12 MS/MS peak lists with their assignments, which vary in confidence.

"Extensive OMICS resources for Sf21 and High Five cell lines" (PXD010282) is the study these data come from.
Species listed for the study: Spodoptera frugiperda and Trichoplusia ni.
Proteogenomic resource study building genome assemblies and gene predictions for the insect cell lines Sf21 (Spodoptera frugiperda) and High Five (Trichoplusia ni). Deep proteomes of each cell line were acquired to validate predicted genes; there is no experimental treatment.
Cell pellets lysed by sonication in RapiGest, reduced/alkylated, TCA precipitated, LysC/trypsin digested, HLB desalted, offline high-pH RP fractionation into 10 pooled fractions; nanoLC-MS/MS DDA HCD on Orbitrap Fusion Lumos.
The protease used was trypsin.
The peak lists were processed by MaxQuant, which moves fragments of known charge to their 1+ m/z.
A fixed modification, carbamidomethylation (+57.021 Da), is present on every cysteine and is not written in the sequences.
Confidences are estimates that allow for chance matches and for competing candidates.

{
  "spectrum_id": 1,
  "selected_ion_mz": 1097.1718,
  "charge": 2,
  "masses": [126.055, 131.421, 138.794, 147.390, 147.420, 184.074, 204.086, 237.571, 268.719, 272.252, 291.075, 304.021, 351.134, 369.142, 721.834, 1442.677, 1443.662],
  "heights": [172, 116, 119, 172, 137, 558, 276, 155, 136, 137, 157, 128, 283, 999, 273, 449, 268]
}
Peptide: none found

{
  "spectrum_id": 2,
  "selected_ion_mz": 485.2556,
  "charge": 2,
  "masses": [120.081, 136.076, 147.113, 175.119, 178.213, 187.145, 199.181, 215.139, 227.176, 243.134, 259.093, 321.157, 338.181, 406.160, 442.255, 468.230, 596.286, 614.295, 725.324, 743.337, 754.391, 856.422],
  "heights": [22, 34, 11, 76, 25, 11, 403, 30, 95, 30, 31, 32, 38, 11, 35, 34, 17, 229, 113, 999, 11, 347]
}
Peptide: LLEEFYR
Probability correct: 85%
Alternative assignments: none found
Modifications: none; Matched intensity: 96%; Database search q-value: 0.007
Fragment matches: 120.08 -> imm(F) | 136.08 -> imm(Y) | 175.12 -> y1 | 199.18 -> a2 | 215.14 -> LE-CO internal | 227.18 -> b2 | 243.13 -> LE internal | 259.09 -> EE internal | 321.16 -> y2-NH3 | 338.18 -> y2 | 406.16 -> EEF internal | 468.23 -> y3-NH3 | 596.29 -> y4-H2O | 614.30 -> y4 | 725.32 -> y5-H2O | 743.34 -> y5 | 856.42 -> y6

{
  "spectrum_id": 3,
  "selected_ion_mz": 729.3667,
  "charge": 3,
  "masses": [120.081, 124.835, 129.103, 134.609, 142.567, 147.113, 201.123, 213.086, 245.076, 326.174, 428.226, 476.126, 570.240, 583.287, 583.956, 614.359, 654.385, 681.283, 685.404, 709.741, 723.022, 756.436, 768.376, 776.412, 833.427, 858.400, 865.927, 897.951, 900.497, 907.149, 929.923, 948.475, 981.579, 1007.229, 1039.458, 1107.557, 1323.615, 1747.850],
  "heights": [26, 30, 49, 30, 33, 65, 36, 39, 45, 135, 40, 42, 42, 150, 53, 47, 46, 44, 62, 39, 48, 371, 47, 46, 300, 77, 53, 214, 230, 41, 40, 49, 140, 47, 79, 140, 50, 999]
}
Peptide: not identified

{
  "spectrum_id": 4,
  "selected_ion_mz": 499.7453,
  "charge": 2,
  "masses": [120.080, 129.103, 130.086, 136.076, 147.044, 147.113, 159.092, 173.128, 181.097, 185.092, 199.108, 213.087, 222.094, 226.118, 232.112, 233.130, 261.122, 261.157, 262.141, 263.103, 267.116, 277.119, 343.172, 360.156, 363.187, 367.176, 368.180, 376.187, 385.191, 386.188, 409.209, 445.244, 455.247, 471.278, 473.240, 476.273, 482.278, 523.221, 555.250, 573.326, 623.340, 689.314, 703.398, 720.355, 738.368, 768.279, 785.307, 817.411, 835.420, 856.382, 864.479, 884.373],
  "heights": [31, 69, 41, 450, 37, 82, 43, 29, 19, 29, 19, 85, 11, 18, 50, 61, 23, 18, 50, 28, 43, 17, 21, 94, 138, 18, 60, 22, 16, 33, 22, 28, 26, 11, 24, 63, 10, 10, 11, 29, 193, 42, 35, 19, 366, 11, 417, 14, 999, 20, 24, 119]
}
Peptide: YPDFITDK
Probability correct: 98%
Alternative assignments: none found
Modifications: none; Matched intensity: 71%; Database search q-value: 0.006
Fragment matches: 120.08 -> imm(F) | 129.10 -> y1-H2O | 130.09 -> y1-NH3 | 136.08 -> imm(Y) | 147.11 -> y1 | 185.09 -> PD-CO internal | 213.09 -> PD internal | 233.13 -> a2 | 261.12 -> b2 | 262.14 -> y2 | 263.10 -> DF internal | 360.16 -> PDF internal | 363.19 -> y3 | 376.19 -> DFI internal | 409.21 -> y7-H2O^2 | 473.24 -> PDFI internal | 476.27 -> y4 | 523.22 -> b4 | 623.34 -> y5 | 689.31 -> PDFITD internal | 720.36 -> y6-H2O | 738.37 -> y6 | 817.41 -> y7-H2O | 835.42 -> y7

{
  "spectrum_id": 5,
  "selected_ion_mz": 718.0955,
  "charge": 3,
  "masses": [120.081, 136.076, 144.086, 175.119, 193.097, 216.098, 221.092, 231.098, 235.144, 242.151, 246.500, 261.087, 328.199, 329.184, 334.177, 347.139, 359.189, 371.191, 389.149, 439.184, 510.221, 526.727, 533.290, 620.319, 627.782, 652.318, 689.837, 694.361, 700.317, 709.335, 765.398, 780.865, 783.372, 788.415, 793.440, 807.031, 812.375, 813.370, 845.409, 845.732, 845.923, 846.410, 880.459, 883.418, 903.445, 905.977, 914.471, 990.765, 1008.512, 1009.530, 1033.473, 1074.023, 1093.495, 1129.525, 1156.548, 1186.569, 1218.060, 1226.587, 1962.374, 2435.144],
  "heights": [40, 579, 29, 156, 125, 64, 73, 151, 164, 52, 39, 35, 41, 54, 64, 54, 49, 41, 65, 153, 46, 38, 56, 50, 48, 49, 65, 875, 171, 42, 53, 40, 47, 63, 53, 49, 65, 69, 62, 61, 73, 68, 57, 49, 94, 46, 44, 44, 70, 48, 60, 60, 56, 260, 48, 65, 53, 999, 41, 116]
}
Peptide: no confident match

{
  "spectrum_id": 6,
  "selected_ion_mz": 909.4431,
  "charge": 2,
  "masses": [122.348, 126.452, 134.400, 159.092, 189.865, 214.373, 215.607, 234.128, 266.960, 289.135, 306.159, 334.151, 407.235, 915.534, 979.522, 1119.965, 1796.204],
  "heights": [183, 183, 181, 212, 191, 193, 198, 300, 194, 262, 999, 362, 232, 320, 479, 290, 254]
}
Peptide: WFTDSTTPSQFIM(+15.99)LK
Probability correct: 60%
Alternative assignments: none found
Fragment matches: 159.09 -> imm(W) | 306.16 -> a2 | 334.15 -> b2 | 407.24 -> y3 | 915.53 -> y8-CH4SO | 979.52 -> y8

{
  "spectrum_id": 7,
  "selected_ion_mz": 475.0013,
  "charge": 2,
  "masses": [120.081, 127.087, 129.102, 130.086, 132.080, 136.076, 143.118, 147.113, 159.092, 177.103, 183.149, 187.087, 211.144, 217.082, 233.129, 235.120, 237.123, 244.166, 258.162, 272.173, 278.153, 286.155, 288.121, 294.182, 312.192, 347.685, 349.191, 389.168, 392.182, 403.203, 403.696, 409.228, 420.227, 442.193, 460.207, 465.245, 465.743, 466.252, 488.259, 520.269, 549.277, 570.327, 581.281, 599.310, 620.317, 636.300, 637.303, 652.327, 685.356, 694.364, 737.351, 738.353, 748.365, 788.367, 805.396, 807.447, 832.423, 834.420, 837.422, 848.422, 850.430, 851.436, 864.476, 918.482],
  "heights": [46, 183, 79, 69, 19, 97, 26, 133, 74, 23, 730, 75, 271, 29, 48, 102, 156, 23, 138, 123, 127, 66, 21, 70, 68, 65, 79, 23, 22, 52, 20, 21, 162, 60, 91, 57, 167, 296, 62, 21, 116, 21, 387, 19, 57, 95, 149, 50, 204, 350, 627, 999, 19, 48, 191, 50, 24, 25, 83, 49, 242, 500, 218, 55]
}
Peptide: no peptide assigned

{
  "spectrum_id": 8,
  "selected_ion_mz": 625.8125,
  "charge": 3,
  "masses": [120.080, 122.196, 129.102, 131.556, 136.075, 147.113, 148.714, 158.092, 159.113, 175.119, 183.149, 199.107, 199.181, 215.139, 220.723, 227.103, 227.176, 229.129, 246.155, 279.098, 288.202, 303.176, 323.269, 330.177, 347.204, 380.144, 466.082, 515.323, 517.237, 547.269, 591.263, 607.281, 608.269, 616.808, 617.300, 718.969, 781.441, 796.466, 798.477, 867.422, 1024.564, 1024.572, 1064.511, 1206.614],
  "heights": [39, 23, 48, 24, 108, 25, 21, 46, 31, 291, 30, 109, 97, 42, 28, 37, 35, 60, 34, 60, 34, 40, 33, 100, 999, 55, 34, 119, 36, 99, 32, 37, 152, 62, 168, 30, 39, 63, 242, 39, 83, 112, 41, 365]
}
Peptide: not identified

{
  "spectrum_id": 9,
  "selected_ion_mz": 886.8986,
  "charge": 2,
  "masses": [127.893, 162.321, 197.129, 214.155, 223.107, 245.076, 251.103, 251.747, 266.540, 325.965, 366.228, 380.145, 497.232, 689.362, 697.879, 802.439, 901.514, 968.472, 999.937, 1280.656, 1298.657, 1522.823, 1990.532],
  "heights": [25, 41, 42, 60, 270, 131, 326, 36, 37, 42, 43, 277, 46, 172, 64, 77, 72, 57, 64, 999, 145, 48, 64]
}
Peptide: no reliable match

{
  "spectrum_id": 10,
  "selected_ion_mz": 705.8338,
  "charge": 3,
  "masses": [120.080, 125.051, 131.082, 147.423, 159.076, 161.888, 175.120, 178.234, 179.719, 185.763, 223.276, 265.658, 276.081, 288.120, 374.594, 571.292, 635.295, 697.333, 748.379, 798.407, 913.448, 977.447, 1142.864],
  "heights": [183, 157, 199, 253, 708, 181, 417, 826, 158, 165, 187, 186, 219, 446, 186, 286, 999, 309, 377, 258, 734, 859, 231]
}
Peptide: no reliable match

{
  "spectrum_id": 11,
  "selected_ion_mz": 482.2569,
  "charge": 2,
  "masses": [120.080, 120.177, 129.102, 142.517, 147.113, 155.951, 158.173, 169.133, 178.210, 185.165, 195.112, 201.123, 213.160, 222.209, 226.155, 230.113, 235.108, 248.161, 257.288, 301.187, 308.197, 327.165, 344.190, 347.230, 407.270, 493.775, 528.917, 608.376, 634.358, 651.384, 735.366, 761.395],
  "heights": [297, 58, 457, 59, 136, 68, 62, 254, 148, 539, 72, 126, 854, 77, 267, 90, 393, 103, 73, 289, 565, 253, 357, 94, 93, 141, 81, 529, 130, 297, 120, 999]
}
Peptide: no reliable match

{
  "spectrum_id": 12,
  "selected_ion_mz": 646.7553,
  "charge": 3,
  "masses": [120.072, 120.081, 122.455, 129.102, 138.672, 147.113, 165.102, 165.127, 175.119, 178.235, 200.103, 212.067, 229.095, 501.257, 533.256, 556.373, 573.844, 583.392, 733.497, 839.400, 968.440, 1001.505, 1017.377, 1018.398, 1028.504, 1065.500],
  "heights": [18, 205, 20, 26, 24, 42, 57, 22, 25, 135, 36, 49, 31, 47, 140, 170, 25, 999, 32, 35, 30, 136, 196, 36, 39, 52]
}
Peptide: no reliable match